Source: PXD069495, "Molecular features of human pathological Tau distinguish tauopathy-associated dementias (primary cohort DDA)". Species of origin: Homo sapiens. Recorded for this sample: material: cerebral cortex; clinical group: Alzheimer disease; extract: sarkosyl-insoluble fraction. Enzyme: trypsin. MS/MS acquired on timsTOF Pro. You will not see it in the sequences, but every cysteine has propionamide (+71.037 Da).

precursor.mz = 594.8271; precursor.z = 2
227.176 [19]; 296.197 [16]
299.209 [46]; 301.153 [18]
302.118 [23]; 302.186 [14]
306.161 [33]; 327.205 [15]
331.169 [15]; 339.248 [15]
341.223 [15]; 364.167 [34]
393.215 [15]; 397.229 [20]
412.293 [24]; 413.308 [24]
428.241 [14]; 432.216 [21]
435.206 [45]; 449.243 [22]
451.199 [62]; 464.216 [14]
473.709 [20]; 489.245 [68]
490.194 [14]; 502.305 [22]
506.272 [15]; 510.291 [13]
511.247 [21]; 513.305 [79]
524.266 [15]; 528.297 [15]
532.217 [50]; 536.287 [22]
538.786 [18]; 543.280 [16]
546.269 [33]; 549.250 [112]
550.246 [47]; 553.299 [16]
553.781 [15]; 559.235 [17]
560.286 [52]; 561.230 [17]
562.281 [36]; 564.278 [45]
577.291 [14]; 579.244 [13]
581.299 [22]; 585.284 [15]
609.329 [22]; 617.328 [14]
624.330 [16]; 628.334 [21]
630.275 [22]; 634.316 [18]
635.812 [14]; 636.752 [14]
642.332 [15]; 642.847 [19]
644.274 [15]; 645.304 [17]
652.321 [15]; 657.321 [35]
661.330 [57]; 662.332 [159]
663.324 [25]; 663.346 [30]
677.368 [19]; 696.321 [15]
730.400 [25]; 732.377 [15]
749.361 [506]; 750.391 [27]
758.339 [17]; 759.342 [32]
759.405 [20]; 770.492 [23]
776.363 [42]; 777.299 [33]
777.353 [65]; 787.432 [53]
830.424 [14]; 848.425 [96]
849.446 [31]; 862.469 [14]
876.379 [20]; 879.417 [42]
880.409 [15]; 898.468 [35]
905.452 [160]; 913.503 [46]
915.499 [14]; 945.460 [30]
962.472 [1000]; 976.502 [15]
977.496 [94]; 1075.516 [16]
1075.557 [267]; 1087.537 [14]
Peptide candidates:
  ILGGVSLNEMR [0.99]
PTMs: none
Formula: C50H89N15O16S
Precursor mass error: +5.4 ppm
From protein: Syntaxin-binding protein 1 (STXBP1, P61764)
Order not shown by the fragments: M10-R11
Matched peaks:
| m/z | ion |
|---|---|
| 227.176 | b(2) |
| 301.153 | int(GGVS) |
| 306.161 | y(2) |
| 327.205 | int(LGGV) |
| 341.223 | b(4) |
| 435.206 | y(3) |
| 532.217 | y(4)-NH3 |
| 549.250 | y(4) |
| 645.304 | y(5)-NH3 |
| 662.332 | y(5) |
| 749.361 | y(6) |
| 830.424 | y(7)-H2O |
| 848.425 | y(7) |
| 905.452 | y(8) |
| 945.460 | y(9)-NH3 |
| 962.472 | y(9) |
| 1075.557 | y(10) |